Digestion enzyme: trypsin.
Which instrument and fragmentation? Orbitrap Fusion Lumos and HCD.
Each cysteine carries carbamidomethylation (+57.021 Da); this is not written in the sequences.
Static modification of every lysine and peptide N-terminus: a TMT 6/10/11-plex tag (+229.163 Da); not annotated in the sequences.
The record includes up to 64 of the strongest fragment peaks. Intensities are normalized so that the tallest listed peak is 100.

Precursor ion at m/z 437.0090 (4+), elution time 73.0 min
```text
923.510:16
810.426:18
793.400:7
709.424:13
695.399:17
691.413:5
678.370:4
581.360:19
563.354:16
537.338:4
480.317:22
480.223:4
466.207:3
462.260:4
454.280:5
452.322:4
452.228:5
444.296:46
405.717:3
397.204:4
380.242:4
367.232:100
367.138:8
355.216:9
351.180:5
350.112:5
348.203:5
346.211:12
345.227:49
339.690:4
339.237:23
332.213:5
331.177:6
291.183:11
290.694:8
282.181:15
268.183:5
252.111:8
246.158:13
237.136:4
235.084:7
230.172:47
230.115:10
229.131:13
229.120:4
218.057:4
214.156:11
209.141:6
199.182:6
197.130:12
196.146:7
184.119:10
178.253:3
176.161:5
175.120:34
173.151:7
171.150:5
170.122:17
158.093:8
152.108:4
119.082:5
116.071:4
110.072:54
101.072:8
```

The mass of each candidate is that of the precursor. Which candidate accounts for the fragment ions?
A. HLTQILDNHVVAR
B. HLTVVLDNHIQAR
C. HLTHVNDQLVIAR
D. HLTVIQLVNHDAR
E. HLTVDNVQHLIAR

The answer is HLTQILDNHVVAR, option A. Per candidate, the matched b and y ions number 17 for A, 7 for B, 7 for C, 7 for D and 7 for E.

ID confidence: 99%
Peak annotations: 101.072 Q immonium; 110.072 H immonium; 158.093 y1-NH3; 175.120 y1; 184.119 b1++; 209.141 internal HV-CO; 229.120 internal LD; 229.131 y2-NH3; 230.115 internal TQ; 230.172 whole tag; 237.136 internal HV; 246.158 y2; 252.111 internal NH; 282.181 b3-H2O++; 291.183 b3++; 339.237 a1; 339.690 y6-NH3++; 345.227 y3; 346.211 b4-H2O++; 348.203 y6++; 351.180 internal NHV; 355.216 b4++; 367.138 internal DNH; 367.232 b1; 397.204 y7-NH3++; 405.717 y7++; 444.296 y4; 452.322 a2; 462.260 y8++; 466.207 internal DNHV; 480.223 internal LDNH; 480.317 b2; 563.354 b3-H2O; 581.360 b3; 678.370 y6-NH3; 691.413 b4-H2O; 695.399 y6; 709.424 b4; 793.400 y7-NH3; 810.426 y7; 923.510 y8